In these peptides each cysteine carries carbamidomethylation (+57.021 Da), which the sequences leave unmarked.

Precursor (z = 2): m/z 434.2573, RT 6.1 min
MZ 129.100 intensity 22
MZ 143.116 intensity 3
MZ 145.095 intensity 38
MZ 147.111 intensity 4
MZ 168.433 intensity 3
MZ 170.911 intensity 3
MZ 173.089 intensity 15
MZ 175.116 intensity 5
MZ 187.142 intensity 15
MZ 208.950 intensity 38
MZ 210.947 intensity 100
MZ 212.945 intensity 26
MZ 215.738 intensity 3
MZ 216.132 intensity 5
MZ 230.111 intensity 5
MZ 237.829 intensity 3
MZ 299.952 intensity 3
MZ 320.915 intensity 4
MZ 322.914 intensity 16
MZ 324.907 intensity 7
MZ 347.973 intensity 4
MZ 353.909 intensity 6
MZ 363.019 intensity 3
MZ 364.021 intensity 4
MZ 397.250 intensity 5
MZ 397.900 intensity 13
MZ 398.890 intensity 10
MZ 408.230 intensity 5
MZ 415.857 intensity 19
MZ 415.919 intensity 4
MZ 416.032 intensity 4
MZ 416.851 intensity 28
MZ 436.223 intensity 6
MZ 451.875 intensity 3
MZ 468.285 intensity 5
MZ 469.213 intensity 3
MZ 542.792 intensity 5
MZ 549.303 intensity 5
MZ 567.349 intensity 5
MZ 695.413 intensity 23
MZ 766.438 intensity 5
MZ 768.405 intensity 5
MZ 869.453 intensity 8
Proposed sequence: TAGAVAHLK
Match probability: 0.99
Modifications: none
Elemental formula: C38H66N12O11
Matched intensity: 26%
Bonds covered: 7 of 8
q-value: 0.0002
Protein: T-complex protein 1 subunit theta (CCT8, Q94K05)
Residues: 330-338
Protein's organism: Arabidopsis thaliana
Precursor neutral mass: 866.500 Da
Fragment matches:
ion	m/z
y1-H2O	129.100
a2	145.095
y1	147.111
b2	173.089
b3	230.111
y3	397.250
y4	468.285
y5	567.349
y7	695.413
y8	766.438

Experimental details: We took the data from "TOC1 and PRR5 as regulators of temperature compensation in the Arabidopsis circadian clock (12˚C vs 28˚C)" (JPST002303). Sample species: Arabidopsis thaliana. The proteins underwent trypsin digestion. How were the spectra acquired? On Orbitrap Exploris 480, using HCD.